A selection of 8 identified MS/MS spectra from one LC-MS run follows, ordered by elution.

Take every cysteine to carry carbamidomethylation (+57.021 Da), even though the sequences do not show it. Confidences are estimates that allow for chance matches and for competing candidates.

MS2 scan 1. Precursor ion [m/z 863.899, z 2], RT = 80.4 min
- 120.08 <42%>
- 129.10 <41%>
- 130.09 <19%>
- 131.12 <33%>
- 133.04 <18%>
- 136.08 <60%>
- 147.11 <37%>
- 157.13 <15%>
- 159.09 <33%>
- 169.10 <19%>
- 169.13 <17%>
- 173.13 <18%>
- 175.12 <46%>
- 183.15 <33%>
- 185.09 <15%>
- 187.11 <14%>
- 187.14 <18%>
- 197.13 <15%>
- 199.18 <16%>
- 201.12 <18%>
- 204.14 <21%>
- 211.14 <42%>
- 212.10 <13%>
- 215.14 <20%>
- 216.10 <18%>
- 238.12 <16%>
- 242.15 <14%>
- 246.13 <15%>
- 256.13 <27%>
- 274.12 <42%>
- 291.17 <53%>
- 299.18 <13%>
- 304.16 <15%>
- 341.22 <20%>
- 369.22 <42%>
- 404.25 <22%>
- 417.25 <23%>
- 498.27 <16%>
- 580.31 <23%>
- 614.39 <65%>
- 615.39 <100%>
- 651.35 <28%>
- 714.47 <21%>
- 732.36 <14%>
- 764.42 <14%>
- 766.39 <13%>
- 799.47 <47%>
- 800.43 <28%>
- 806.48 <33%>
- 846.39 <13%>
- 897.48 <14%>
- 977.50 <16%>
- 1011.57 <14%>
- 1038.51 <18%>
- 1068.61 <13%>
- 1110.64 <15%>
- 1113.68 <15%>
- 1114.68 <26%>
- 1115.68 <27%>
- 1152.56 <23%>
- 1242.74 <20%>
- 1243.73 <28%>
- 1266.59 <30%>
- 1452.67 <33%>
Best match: LCWNNCNLAYLER selected as M+1 (confidence 0.99)
Share of listed intensity explained: 25% | Neutral mass: 1725.783 Da (M+1 peak) | Order taken from the database: L1-C2, C6-N7
Matched peaks: immonium C(cam) (133.04), immonium Y (136.08), immonium W (159.09), y1 (175.12), a2 (246.13), b2 (274.12), y2 (304.16), y3 (417.25), y4 (580.31), y5 (651.35), y6 (764.42), y8 (1038.51), y9 (1152.56), y10 (1266.59), y11 (1452.67)

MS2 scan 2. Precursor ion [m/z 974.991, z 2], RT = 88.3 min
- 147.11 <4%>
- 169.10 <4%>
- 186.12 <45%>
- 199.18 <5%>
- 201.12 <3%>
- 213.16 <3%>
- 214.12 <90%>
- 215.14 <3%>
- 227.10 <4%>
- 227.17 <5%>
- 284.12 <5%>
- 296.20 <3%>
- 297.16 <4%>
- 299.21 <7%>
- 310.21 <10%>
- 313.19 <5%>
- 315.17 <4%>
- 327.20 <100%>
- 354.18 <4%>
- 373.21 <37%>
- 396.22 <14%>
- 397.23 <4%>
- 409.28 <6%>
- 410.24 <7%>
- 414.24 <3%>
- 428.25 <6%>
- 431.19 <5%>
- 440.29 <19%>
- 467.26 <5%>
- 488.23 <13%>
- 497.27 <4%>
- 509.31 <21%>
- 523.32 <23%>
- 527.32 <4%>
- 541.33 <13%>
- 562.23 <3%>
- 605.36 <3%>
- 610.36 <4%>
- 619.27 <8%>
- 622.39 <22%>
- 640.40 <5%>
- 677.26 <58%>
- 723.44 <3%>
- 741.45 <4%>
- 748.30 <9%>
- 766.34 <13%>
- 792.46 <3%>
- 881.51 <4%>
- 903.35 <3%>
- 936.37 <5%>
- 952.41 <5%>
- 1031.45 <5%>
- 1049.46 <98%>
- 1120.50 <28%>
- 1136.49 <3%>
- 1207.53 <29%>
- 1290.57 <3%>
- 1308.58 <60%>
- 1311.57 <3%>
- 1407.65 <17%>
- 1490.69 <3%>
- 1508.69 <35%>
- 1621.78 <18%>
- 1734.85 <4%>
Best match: NVIITVTSAPGEFMDPEK selected as M+1 (confidence 0.98)
Share of listed intensity explained: 86% | Neutral mass: 1947.967 Da (M+1 peak) | Order taken from the database: N1-V2, G11-E12, P16-E17
Matched peaks: y1 (147.11), int AP (169.10), a2 (186.12), int II-28 (199.18), int TV (201.12), int VI (213.16), b2 (214.12), int IT (215.14), int PE (227.10), int II (227.17), int PGE (284.12), a3 (299.21), b3 (327.20), y3 (373.21), int PGEF (431.19), b4 (440.29), y4 (488.23), b5-18 (523.32), b5 (541.33), int PGEFM (562.23), y5 (619.27), b6-18 (622.39), b6 (640.40), int PGEFMD (677.26), b7-18 (723.44), b7 (741.45), y6 (766.34), b9-18 (881.51), y8 (952.41), y9-18 (1031.45), y9 (1049.46), y10 (1120.50), y11 (1207.53), y12-18 (1290.57), y12 (1308.58), y13 (1407.65), y14-18 (1490.69), y14 (1508.69), y15 (1621.78), y16 (1734.85)

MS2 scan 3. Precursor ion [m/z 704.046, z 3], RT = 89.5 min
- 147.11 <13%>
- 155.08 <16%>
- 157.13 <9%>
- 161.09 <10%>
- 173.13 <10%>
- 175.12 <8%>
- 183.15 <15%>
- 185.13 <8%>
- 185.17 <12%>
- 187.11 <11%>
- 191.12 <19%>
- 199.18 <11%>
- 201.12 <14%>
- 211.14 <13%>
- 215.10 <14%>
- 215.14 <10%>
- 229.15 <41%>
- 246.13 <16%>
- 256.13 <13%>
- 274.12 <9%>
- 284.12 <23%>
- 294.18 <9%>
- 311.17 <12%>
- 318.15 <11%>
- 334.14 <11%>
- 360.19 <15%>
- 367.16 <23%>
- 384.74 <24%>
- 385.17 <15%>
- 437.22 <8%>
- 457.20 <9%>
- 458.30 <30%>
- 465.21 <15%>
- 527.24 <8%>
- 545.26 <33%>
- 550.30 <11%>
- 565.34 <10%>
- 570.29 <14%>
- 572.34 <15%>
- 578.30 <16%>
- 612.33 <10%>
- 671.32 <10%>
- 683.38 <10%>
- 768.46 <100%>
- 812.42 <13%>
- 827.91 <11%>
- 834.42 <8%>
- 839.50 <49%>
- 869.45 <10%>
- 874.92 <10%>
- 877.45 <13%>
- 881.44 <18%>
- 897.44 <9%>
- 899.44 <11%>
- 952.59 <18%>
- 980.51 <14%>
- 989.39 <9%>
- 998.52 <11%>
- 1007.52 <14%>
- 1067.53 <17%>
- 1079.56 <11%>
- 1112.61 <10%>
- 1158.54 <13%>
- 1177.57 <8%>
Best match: IN[Deamidated]GQGVIESVCIAPVNPLTK (confidence 0.95)
Share of listed intensity explained: 39% | Neutral mass: 2109.116 Da | Order taken from the database: I1-V6, P14-V15, P17-T19
Matched peaks: y1 (147.11), a2 (201.12), int PVN (311.17), y7^2 (384.74), y4 (458.30), b6 (570.29), y5 (572.34), b7 (683.38), y7 (768.46), b8 (812.42), y8 (839.50), b9-18 (881.44), b9 (899.44), y9 (952.59), b10-18 (980.51), b10 (998.52), y10 (1112.61), b11 (1158.54)

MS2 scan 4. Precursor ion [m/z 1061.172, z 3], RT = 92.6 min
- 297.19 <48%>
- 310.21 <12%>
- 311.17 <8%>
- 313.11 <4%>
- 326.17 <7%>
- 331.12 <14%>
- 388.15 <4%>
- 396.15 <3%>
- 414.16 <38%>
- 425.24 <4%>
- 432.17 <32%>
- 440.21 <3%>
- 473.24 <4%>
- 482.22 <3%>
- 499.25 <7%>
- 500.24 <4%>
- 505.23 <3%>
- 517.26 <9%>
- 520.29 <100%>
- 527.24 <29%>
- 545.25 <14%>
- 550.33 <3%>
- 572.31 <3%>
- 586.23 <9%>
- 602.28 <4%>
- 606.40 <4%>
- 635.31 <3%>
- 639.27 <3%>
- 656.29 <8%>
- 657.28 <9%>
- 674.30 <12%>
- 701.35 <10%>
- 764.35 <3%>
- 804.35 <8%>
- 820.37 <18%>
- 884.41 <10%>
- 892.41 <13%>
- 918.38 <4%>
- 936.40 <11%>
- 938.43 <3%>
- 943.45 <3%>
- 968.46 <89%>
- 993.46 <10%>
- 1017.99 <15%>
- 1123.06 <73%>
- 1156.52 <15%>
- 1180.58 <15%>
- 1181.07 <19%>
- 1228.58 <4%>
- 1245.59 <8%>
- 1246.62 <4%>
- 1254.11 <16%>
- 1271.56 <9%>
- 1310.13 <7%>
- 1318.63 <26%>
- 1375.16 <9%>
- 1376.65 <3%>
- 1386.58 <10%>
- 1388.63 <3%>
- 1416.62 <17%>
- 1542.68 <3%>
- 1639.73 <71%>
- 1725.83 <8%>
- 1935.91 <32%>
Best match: TDNTIEFDPIVPAKPGVDDYTGAEDPFTR selected as M+1 (confidence 0.99)
Share of listed intensity explained: 87% | Neutral mass: 3180.494 Da (M+1 peak) | Order taken from the database: T1-N3, P9-I10, P12-A13, G16-V17, G22-A23, P26-R29
Matched peaks: int PAK (297.19), int PIV (310.21), b3-18 (313.11), int DPI (326.17), b3 (331.12), b4-18 (414.16), int DPIV (425.24), b4 (432.17), int FDPI (473.24), int IEFD (505.23), a5 (517.26), y4 (520.29), b5-18 (527.24), b5 (545.25), int PAKPGV (550.33), int PIVPAK (606.40), y5 (635.31), b6-18 (656.29), b6-17 (657.28), b6 (674.30), y6 (764.35), b7-17 (804.35), y15^2 (820.37), y16^2 (884.41), y8 (892.41), b8-18 (918.38), b8 (936.40), y18^2 (968.46), y9 (993.46), y19^2 (1017.99), y21^2 (1123.06), y10 (1156.52), y22^2 (1180.58), b11-17 (1228.58), b11 (1245.59), y23^2 (1254.11), y11 (1271.56), y24-17^2 (1310.13), y24^2 (1318.63), y25^2 (1375.16), y12 (1386.58), y14 (1542.68), y15 (1639.73), y18 (1935.91)

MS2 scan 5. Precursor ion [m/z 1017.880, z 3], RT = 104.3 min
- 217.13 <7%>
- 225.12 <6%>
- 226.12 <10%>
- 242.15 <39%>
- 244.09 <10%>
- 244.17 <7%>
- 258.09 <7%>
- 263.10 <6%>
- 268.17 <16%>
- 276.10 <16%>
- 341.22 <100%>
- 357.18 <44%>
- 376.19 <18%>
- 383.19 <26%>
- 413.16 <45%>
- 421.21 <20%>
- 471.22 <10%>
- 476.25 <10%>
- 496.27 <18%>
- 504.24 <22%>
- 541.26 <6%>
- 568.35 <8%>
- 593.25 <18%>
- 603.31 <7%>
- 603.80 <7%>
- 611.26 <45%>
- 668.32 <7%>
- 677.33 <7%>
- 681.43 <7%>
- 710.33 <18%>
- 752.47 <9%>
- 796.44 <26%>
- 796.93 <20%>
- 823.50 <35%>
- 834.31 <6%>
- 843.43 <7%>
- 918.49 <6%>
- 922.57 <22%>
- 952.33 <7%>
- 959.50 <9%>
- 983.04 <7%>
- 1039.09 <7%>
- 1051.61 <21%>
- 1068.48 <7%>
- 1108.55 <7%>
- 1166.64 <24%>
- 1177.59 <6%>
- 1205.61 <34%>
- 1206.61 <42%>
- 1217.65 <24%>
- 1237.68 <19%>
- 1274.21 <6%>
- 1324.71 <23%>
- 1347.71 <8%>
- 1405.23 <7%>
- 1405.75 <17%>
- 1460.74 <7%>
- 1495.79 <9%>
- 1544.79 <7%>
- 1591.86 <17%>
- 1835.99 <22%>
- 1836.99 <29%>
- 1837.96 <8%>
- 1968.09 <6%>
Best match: IQDFINQDLKPFPGLSADEVAALNLPPK selected as M+1 (confidence 0.99)
Share of listed intensity explained: 57% | Neutral mass: 3050.618 Da (M+1 peak) | Order taken from the database: I1-Q2, N6-D8, L9-K10, P11-F12, P13-L15, N24-L25, P27-K28
Matched peaks: b2-17 (225.12), b2 (242.15), int QD (244.09), y2 (244.17), int DF (263.10), int PGL (268.17), y3 (341.22), b3 (357.18), int DFI (376.19), a4 (476.25), b4 (504.24), int PGLSAD (541.26), y5 (568.35), y6 (681.43), y7 (752.47), y16^2 (796.44), y8 (823.50), y18^2 (918.49), y9 (922.57), y20^2 (1039.09), y10 (1051.61), y11 (1166.64), y23^2 (1217.65), y12 (1237.68), y24^2 (1274.21), y13 (1324.71), y25^2 (1347.71), y26^2 (1405.23), y27-17^2 (1460.74), y16 (1591.86), y18 (1835.99), y18 M+1 (1836.99)

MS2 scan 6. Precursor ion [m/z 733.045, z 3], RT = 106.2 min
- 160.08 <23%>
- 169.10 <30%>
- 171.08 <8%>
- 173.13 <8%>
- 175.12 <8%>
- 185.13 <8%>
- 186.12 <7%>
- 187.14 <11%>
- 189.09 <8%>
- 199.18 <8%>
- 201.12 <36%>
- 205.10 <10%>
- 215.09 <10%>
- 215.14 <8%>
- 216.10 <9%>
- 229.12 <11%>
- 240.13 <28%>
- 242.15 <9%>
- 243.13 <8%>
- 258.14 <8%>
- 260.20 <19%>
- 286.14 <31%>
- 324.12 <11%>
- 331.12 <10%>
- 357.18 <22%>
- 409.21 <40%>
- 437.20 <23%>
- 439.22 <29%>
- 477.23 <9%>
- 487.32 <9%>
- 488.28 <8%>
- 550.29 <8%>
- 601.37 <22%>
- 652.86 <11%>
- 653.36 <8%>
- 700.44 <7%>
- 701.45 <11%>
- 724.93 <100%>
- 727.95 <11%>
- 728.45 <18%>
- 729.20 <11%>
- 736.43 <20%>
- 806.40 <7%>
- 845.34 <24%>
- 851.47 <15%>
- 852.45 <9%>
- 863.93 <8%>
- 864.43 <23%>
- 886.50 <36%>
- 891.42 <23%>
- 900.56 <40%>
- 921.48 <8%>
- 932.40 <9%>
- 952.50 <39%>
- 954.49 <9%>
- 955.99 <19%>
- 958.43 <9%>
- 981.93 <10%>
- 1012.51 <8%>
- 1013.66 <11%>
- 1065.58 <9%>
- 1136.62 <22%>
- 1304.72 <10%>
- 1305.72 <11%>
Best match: NSEQIYGVPAALTDALIYEK selected as M+2 (confidence 0.90)
Share of listed intensity explained: 20% | Neutral mass: 2196.113 Da (M+2 peak) | Order taken from the database: N1-E3, Q4-V8, P9-A10, A15-I17, Y18-K20
Matched peaks: y2-18 (258.14), b3 (331.12), y3 (439.22), y12^2 (652.86), y6 (736.43), y7 (851.47), b8 (891.42), y8 (952.50), y9 (1065.58), y10 (1136.62), y12 (1304.72), y12 M+1 (1305.72)

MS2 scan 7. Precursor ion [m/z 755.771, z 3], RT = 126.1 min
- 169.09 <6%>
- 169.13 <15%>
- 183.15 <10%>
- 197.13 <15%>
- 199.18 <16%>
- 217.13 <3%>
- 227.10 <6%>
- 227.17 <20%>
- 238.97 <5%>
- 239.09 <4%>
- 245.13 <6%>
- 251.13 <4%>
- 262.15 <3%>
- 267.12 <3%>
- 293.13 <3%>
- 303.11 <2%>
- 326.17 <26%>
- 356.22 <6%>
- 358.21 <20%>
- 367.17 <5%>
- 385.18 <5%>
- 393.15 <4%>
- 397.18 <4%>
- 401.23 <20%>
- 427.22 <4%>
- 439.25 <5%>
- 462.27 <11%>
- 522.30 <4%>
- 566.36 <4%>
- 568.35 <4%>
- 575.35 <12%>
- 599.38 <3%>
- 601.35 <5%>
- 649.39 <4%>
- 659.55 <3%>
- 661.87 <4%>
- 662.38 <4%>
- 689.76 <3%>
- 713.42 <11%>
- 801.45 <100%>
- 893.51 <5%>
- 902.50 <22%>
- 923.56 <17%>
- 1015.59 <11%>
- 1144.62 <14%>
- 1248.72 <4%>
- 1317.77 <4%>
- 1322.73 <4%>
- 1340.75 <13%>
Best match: LLEPFLPIPVELTPEISLSR selected as M+2 (confidence 0.99)
Share of listed intensity explained: 81% | Neutral mass: 2264.291 Da (M+2 peak) | Order taken from the database: P4-L6, P7-I8, P9-V10, P14-E15, S17-L18, S19-R20
Matched peaks: int PV-28 (169.13), int PV (197.13), a2 (199.18), int EP (227.10), b2 (227.17), y2-17 (245.13), y2 (262.15), int PVE (326.17), b3 (356.22), y3-17 (358.21), y7^2 (401.23), int PEIS (427.22), int IPVE (439.25), y4 (462.27), int PFLPI (568.35), y5 (575.35), int PIPVEL (649.39), y12-18^2 (661.87), b6 (713.42), y7 (801.45), y8 (902.50), b8 (923.56), y9 (1015.59), y10 (1144.62), b11 (1248.72), y12-18 (1322.73), y12 (1340.75)

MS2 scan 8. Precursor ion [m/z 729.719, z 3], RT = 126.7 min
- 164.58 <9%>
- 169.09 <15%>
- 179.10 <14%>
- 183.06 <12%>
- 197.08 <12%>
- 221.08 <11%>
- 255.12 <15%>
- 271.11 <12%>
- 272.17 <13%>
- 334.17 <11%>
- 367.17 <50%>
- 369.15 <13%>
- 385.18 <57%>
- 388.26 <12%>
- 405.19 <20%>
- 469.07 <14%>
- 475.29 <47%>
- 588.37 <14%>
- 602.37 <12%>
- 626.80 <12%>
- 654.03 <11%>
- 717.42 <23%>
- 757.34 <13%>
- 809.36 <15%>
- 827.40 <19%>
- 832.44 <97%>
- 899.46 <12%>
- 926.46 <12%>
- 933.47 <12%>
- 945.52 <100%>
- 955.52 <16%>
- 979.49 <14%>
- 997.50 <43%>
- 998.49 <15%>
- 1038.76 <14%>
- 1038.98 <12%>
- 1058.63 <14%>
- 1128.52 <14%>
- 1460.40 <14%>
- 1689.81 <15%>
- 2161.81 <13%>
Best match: APVDQSQTVAMLLDEISQLK selected as M+1 (confidence 0.99)
Share of listed intensity explained: 47% | Neutral mass: 2186.135 Da (M+1 peak) | Order taken from the database: A1-T8, Q18-K20
Matched peaks: y3 (388.26), y4 (475.29), y5 (588.37), y6 (717.42), b8 (827.40), y7 (832.44), b9 (926.46), y8 (945.52), b10-18 (979.49), b10 (997.50), y9 (1058.63), b11 (1128.52)

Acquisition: The specimen is from Giardia lamblia ATCC 50803. Proteomic comparison of two UV-mutagenesis-derived, in vitro selected metronidazole-resistant Giardia intestinalis lines (M1, M2) and a spontaneous sensitive revertant (M1NR) with their parental line WB-C6, to find changes underlying metronidazole resistance. Four replicates per line were grown without metronidazole; M1 was also grown with 20 µM metronidazole. Recorded for this sample: material: trophozoite cells; medium: TYI-S-33; strain: WB-C6; genotype: parental, metronidazole sensitive. Proteins were subjected to digestion with trypsin. Instrument: Q Exactive Plus, HCD.